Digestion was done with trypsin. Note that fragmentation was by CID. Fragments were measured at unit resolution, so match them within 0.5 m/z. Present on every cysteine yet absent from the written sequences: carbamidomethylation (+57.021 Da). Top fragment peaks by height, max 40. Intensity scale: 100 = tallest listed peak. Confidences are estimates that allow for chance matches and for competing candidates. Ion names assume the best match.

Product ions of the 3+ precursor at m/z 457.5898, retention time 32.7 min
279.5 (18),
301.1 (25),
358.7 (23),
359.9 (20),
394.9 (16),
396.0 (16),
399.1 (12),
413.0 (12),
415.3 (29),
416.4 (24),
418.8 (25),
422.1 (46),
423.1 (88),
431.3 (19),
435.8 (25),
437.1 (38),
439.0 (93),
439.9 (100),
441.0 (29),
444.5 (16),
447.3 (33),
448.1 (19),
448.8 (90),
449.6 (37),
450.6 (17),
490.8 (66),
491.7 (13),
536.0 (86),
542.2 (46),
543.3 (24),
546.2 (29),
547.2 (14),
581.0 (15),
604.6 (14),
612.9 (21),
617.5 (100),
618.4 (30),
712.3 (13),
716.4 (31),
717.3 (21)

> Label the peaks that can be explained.
y4 (546.2), y6 +GL (716.4), y6++ (358.7), y10++ (536.0), y11++ +Y (617.5), b2 +HY (301.1), b5 +GAL (542.2), b7 +IG (712.3), b11++ (612.9)

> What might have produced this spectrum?
HYGALIGLNREK 99%